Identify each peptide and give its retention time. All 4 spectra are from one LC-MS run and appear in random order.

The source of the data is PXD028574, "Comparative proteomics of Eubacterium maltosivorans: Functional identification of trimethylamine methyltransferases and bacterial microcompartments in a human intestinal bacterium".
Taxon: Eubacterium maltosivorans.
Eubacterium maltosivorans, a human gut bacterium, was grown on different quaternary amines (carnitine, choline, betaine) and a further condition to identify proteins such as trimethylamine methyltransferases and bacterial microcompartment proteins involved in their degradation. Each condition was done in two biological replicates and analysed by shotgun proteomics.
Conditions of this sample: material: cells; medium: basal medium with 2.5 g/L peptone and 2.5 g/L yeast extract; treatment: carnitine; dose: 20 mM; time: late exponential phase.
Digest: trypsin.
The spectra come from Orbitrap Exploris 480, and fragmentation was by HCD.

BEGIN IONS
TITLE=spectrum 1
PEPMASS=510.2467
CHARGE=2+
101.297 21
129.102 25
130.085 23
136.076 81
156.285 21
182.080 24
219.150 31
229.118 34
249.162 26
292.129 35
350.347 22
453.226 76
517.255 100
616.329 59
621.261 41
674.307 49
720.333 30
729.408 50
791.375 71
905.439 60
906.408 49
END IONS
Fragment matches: y5 621.261 | y6 +V 720.333 | y7 +A 791.375 | y8 +D 906.408 | b2 +ID 229.118
Suggested sequence: IDAVDAEMR - secure
Retention time: 13.6 min

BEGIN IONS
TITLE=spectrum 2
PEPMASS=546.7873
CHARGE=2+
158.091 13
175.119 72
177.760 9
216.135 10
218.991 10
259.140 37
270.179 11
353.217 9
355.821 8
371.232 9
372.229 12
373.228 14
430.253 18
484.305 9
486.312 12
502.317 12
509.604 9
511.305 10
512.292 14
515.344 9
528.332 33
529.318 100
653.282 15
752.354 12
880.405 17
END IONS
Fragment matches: y1 +R 175.119 | y5 653.282 | y6 +V 752.354 | y7 +Q 880.405 | y1-NH3 158.091
Suggested sequence: VLQVYGEER - secure
Retention time: 14.3 min

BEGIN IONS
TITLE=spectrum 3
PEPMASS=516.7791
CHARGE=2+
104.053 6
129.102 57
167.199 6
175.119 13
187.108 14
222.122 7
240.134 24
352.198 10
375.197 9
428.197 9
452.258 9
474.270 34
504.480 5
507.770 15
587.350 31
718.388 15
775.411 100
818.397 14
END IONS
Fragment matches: y1 +R 175.119 | y3 +AE 375.197 | y4 +V 474.270 | y5 +I 587.350 | y6 +M 718.388 | y7 +G 775.411 | y8^2+ +K 452.258 | b2-H2O 240.134 | b4-H2O 428.197 | p-H2O^2+ 507.770 | immonium M 104.053
Suggested sequence: EKGMIVAER - secure
Retention time: 7.8 min

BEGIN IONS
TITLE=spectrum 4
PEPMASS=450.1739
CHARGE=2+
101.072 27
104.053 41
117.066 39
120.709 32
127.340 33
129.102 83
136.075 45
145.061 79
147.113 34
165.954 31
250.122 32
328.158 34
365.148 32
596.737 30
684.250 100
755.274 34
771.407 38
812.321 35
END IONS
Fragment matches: y1 +K 147.113 | y2 +C 250.122 | y3 +D 365.148 | y6 +GMM 684.250 | b2 +SG 145.061 | y1-H2O 129.102 | a2 117.066 | immonium M 104.053
Suggested sequence: SGAGMMDCK - secure
Retention time: 8.4 min